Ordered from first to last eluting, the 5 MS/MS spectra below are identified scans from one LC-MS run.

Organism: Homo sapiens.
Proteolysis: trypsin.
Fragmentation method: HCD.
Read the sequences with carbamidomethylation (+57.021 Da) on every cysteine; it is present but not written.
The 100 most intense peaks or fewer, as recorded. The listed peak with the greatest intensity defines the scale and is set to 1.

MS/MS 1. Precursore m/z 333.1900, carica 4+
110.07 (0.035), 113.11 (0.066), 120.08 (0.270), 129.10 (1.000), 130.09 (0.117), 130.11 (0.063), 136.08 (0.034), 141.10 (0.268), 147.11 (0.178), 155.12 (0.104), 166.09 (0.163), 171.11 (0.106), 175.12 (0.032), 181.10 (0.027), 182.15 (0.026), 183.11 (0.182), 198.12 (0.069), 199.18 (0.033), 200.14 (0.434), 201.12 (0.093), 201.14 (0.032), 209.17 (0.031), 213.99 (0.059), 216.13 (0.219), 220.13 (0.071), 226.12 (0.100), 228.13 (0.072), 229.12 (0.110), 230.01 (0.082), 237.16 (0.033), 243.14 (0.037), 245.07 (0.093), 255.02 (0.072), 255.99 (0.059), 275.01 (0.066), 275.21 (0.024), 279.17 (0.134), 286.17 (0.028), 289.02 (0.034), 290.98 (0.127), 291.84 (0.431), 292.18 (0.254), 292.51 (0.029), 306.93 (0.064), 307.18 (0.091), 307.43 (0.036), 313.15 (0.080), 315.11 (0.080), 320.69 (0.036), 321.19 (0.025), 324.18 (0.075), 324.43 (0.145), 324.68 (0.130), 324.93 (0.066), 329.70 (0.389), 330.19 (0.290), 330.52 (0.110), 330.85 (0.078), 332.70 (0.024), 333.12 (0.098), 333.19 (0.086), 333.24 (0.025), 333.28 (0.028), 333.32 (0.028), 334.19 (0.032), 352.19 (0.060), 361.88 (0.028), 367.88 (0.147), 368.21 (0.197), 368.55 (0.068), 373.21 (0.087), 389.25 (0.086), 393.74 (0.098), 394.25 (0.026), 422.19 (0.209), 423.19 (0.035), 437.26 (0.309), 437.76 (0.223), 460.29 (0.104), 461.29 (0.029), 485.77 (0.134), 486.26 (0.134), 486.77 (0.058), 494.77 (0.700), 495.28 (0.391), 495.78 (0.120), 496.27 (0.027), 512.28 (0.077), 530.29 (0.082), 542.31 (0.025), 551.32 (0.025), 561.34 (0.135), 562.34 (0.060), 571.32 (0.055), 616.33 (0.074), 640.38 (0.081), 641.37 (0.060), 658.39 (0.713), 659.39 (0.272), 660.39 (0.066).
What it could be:
* N(+0.98)ILDSKPTANKK: 0.99
Formula: C57H100N16O20; Observed mass: 1328.731 Da; Stretches of unproven order: N1-I2
Fragment assignments: 129.10 is y1-H2O, 130.09 is y1-NH3, 130.11 is y1-H2O iso1, 147.11 is y1, 201.12 is a2, 220.13 is y6+++, 229.12 is b2, 275.21 is y2, 291.84 is y8+++, 292.18 is y8+++ iso1, 292.51 is y8+++ iso2, 320.69 is y6-H2O++, 321.19 is y6-NH3++, 329.70 is y6++, 333.19 is precursor++++, 367.88 is y10+++, 368.21 is y10+++ iso1, 368.55 is y10+++ iso2, 389.25 is y3, 393.74 is y7++, 394.25 is y7++ iso1, 437.26 is y8++, 437.76 is y8++ iso1, 460.29 is y4, 461.29 is y4 iso1, 485.77 is y9-H2O++, 486.26 is y9-NH3++, 486.77 is y9-NH3++ iso1, 494.77 is y9++, 495.28 is y9++ iso1, 495.78 is y9++ iso2, 496.27 is y9++ iso3, 512.28 is internal-PTANK, 542.31 is y10-H2O++, 551.32 is y10++, 561.34 is y5, 640.38 is y6-H2O, 658.39 is y6, 659.39 is y6 iso1, 660.39 is y6 iso2

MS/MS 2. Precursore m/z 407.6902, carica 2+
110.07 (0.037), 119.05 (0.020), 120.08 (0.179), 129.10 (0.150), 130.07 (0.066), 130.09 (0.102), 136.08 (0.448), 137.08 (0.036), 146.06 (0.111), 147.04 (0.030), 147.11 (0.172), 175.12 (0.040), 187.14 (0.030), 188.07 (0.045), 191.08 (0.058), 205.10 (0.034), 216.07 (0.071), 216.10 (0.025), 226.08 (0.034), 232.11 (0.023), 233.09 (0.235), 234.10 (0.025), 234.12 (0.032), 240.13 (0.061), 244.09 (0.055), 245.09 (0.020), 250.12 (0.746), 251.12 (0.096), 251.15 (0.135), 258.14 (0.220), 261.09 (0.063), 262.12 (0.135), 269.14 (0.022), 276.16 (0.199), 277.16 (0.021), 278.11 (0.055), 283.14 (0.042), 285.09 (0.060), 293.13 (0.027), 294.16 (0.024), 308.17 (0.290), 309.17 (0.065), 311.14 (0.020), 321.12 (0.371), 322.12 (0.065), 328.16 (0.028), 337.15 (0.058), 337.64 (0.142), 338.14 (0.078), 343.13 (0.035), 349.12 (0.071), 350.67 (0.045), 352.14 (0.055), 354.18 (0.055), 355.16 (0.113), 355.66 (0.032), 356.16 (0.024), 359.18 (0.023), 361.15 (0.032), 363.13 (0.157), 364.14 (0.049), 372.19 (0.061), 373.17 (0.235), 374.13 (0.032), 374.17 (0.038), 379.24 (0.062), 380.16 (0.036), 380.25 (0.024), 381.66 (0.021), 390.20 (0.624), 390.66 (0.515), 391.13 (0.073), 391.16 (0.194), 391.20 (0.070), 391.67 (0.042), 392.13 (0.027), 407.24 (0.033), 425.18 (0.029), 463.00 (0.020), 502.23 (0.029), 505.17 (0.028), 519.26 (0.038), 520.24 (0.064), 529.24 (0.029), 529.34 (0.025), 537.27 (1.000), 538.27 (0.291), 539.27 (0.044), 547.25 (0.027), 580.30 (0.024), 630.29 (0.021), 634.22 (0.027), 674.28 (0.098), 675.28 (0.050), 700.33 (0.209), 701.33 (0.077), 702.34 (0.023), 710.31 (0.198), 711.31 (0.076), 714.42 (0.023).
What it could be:
* NYFNEK: 0.98
Formula: C37H51N9O12; Observed mass: 813.366 Da; Stretches of unproven order: none
Fragment assignments: 120.08 is F immonium, 129.10 is y1-H2O, 130.09 is y1-NH3, 136.08 is Y immonium, 137.08 is Y immonium iso1, 147.11 is y1, 216.10 is internal-NE-CO, 226.08 is internal-NE-H2O, 234.12 is internal-FN-CO, 244.09 is internal-NE, 245.09 is internal-NE iso1, 250.12 is a2, 251.12 is a2 iso1, 258.14 is y2-H2O, 261.09 is b2-NH3, 262.12 is internal-FN, 269.14 is y4++, 276.16 is y2, 277.16 is y2 iso1, 278.11 is b2, 283.14 is internal-YF-CO, 311.14 is internal-YF, 350.67 is y5++, 372.19 is y3-H2O, 373.17 is y3-NH3, 374.17 is y3-NH3 iso1, 390.20 is y3, 391.16 is internal-FNE, 425.18 is b3, 519.26 is y4-H2O, 520.24 is y4-NH3, 537.27 is y4, 538.27 is y4 iso1, 539.27 is y4 iso2, 700.33 is y5, 701.33 is y5 iso1, 702.34 is y5 iso2

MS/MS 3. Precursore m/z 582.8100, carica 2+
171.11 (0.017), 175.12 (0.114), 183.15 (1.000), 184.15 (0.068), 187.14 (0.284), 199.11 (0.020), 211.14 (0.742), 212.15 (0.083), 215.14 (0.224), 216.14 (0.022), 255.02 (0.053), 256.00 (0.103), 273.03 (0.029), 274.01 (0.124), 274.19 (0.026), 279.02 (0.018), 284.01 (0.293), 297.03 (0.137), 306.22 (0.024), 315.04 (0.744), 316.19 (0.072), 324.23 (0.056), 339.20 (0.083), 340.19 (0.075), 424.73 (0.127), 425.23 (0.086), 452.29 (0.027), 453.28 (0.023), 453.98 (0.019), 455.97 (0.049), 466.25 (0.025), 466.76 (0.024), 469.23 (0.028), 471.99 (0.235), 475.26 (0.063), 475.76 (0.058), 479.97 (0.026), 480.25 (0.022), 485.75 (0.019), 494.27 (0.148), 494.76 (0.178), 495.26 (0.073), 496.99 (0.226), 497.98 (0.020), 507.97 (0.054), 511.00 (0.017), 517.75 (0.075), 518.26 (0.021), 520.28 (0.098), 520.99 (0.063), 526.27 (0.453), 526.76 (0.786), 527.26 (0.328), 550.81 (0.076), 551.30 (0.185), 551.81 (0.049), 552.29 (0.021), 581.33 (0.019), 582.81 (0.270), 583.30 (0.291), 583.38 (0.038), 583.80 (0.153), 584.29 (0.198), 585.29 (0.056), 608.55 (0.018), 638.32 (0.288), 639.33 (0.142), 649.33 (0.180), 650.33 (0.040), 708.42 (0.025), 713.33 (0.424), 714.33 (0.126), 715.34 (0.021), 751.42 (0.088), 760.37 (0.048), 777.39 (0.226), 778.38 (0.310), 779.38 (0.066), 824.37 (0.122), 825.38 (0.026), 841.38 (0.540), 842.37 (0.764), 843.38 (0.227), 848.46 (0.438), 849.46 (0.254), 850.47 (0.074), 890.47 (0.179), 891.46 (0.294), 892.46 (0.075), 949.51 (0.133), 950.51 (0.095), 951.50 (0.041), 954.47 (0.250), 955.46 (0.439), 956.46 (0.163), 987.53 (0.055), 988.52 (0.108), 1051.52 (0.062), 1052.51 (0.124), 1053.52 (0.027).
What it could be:
* LPIQEYM(+15.99)VR: 0.99
Formula: C52H85N13O15S; Observed mass: 1163.605 Da; Stretches of unproven order: E5-M7
Fragment assignments: 175.12 is y1, 183.15 is a2, 184.15 is a2 iso1, 211.14 is b2, 212.15 is b2 iso1, 274.19 is y2, 306.22 is b3-H2O, 324.23 is b3, 339.20 is internal-PIQ, 452.29 is b4, 494.27 is y8-CH4SO++, 517.75 is y8-NH3++, 518.26 is y8-NH3++ iso1, 520.28 is y4-CH4SO, 526.27 is y8++, 550.81 is precursor-CH4SO++, 582.81 is precursor++, 649.33 is y5-CH4SO, 650.33 is y5-CH4SO iso1, 713.33 is y5, 714.33 is y5 iso1, 777.39 is y6-CH4SO, 824.37 is y6-NH3, 841.38 is y6, 890.47 is y7-CH4SO, 954.47 is y7, 987.53 is y8-CH4SO, 1051.52 is y8

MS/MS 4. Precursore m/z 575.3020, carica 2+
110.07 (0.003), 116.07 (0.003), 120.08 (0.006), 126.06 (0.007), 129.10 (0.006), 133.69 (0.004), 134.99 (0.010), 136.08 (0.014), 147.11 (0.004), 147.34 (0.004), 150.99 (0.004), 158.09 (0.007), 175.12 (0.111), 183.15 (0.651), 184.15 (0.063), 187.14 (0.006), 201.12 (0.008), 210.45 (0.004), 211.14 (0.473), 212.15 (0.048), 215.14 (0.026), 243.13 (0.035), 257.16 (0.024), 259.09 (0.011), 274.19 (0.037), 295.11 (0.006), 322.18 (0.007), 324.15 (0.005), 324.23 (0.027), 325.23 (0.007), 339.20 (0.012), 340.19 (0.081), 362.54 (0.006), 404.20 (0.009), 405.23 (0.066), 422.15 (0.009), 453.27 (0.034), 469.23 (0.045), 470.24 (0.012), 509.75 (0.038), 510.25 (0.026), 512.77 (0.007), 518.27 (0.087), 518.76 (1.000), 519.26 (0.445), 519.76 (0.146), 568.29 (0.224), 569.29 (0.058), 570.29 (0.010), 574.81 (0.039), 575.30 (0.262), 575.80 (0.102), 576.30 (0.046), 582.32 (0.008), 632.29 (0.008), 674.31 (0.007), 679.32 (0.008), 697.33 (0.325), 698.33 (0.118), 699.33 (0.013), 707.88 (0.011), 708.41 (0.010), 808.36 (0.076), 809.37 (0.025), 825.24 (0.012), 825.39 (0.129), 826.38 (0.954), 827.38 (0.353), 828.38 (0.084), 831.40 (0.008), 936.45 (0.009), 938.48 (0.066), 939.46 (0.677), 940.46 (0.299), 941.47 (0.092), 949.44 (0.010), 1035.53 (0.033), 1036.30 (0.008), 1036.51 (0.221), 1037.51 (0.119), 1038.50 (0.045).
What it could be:
* LPIQ(+0.98)EYMVR: 0.99
Formula: C52H84N12O15S; Observed mass: 1148.589 Da; Stretches of unproven order: none
Fragment assignments: 136.08 is Y immonium, 158.09 is y1-NH3, 175.12 is y1, 183.15 is a2, 184.15 is a2 iso1, 211.14 is b2, 212.15 is b2 iso1, 215.14 is internal-IQ(+0.98)-CO, 243.13 is internal-IQ(+0.98), 257.16 is y2-NH3, 259.09 is internal-Q(+0.98)E, 274.19 is y2, 295.11 is internal-YM, 324.23 is b3, 325.23 is b3 iso1, 340.19 is internal-PIQ(+0.98), 405.23 is y3, 422.15 is internal-Q(+0.98)EY, 453.27 is b4, 469.23 is internal-PIQ(+0.98)E, 470.24 is internal-PIQ(+0.98)E iso1, 509.75 is y8-H2O++, 510.25 is y8-H2O++ iso1, 518.76 is y8++, 519.26 is y8++ iso1, 519.76 is y8++ iso2, 568.29 is y4, 569.29 is y4 iso1, 575.30 is precursor++, 575.80 is precursor++ iso1, 576.30 is precursor++ iso2, 632.29 is internal-PIQ(+0.98)EY, 679.32 is y5-H2O, 697.33 is y5, 698.33 is y5 iso1, 808.36 is y6-H2O, 809.37 is y6-H2O iso1, 826.38 is y6, 827.38 is y6 iso1, 828.38 is y6 iso2, 939.46 is y7, 940.46 is y7 iso1, 941.47 is y7 iso2, 1036.51 is y8, 1037.51 is y8 iso1

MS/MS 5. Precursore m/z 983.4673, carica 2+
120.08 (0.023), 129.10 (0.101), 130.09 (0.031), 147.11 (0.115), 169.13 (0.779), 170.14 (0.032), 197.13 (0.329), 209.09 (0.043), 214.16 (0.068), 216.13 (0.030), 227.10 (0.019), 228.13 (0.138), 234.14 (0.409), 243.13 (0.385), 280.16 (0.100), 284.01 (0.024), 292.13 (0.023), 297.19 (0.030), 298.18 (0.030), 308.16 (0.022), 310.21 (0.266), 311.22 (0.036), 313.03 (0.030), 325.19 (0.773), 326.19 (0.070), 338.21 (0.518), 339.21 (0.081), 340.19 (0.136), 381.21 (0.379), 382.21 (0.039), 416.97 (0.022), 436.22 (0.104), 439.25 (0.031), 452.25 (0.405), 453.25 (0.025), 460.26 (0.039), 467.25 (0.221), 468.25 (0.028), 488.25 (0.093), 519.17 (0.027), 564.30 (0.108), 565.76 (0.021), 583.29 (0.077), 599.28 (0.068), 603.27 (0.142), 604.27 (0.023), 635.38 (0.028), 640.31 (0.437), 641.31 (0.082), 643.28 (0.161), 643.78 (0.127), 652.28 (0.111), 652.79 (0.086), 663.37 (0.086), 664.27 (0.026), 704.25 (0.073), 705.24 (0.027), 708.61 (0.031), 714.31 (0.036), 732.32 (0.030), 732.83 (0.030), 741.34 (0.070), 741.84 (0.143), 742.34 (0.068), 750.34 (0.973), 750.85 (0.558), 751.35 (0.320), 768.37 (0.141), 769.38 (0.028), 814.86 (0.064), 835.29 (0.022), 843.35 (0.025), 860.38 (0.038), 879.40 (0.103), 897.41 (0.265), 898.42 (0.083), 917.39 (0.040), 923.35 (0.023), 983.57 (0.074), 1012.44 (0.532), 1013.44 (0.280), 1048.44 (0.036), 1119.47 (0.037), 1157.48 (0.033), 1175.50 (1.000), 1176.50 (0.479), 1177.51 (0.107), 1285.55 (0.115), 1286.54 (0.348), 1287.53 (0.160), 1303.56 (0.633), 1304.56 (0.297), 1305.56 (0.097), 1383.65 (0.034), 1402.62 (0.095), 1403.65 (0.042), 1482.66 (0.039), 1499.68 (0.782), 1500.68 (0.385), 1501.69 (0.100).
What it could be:
* (-17.03)-QLIEPVQYDEQGMAFSK: 0.99
Formula: C88H132N20O29S; Observed mass: 1964.920 Da; Stretches of unproven order: Q1-I3
Fragment assignments: 120.08 is F immonium, 129.10 is y1-H2O, 130.09 is y1-NH3, 147.11 is y1, 197.13 is a2, 209.09 is internal-EP-H2O, 216.13 is y2-H2O, 227.10 is internal-EP, 228.13 is internal-VQ, 234.14 is y2, 243.13 is internal-IE, 292.13 is internal-QY, 310.21 is a3, 311.22 is a3 iso1, 325.19 is internal-PVQ, 326.19 is internal-PVQ iso1, 338.21 is b3, 339.21 is b3 iso1, 340.19 is internal-IEP, 381.21 is y3, 382.21 is y3 iso1, 439.25 is a4, 452.25 is y4, 453.25 is y4 iso1, 467.25 is b4, 468.25 is b4 iso1, 488.25 is internal-PVQY, 564.30 is b5, 583.29 is y5, 603.27 is internal-PVQYD, 604.27 is internal-PVQYD iso1, 635.38 is a6, 640.31 is y6, 641.31 is y6 iso1, 643.28 is y11-H2O++, 643.78 is y11-H2O++ iso1, 652.28 is y11++, 652.79 is y11++ iso1, 663.37 is b6, 732.32 is internal-PVQYDE, 741.34 is y13-H2O++, 741.84 is y13-NH3++, 742.34 is y13-NH3++ iso1, 750.34 is y13++, 750.85 is y13++ iso1, 751.35 is y13++ iso2, 768.37 is y7, 769.38 is y7 iso1, 814.86 is y14++, 879.40 is y8-H2O, 897.41 is y8, 898.42 is y8 iso1, 1012.44 is y9, 1013.44 is y9 iso1, 1157.48 is y10-H2O, 1175.50 is y10, 1176.50 is y10 iso1, 1177.51 is y10 iso2, 1285.55 is y11-H2O, 1286.54 is y11-NH3, 1287.53 is y11-NH3 iso1, 1303.56 is y11, 1304.56 is y11 iso1, 1305.56 is y11 iso2, 1383.65 is b12, 1402.62 is y12, 1482.66 is y13-NH3, 1499.68 is y13, 1500.68 is y13 iso1, 1501.69 is y13 iso2